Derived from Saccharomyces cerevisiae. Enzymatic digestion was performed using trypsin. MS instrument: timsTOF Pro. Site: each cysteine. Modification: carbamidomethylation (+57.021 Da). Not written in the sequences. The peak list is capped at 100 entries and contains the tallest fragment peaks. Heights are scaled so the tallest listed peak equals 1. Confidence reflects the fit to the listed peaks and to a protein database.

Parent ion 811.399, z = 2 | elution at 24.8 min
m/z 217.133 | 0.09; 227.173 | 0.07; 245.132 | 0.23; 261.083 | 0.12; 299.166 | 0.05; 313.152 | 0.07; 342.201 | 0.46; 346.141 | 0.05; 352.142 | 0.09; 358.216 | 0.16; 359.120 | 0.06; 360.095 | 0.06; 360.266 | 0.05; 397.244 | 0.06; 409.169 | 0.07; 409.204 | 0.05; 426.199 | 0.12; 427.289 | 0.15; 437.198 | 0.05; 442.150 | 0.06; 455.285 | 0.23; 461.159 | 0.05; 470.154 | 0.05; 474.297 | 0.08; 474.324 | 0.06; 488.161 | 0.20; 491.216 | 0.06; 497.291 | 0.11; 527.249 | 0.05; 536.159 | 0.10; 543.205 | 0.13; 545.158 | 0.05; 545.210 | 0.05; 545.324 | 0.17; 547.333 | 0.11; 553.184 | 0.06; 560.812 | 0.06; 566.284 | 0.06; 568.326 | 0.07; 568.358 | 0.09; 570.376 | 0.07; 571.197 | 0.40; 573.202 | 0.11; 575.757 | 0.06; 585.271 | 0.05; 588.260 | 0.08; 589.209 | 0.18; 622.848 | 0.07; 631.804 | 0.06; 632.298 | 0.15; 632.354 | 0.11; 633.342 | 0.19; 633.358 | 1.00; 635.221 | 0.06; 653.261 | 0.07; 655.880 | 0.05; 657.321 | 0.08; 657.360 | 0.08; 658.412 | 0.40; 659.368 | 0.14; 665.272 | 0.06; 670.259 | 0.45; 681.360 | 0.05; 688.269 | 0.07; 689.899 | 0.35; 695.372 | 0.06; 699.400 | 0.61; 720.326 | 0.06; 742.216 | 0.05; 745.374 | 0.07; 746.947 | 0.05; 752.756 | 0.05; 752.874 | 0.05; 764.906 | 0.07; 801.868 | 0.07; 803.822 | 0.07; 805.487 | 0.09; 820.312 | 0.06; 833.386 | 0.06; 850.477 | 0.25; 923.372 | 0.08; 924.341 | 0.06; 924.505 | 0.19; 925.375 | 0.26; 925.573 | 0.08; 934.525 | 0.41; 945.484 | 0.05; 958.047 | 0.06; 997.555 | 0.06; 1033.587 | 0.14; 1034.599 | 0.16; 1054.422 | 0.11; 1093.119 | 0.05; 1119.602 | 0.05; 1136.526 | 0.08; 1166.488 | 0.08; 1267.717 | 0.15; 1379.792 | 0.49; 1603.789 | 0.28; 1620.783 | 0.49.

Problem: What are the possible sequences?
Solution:
- EDDQTVEFLADVLK (prob. 0.99)

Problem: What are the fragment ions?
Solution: 359.12 (internal DDQ), 470.15 (b4-H2O), 474.30 (y4), 488.16 (b4), 545.32 (y5), 571.20 (b5-H2O), 589.21 (b5), 622.85 (y11-H2O++), 658.41 (y6), 670.26 (b6-H2O), 688.27 (b6), 805.49 (y7), 934.53 (y8), 1033.59 (y9), 1034.60 (y9 M+1)

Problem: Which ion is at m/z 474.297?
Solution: The signal at m/z 474.297 corresponds to y4, namely the last 4 residues (DVLK), charge 1+.

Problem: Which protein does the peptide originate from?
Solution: Serine/threonine-protein kinase RIM11/MSD1 (RIM11, P38615), residues 291 to 304.

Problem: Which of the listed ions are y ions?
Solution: y4, y5, y6, y7, y8 and y9.

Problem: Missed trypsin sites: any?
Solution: No.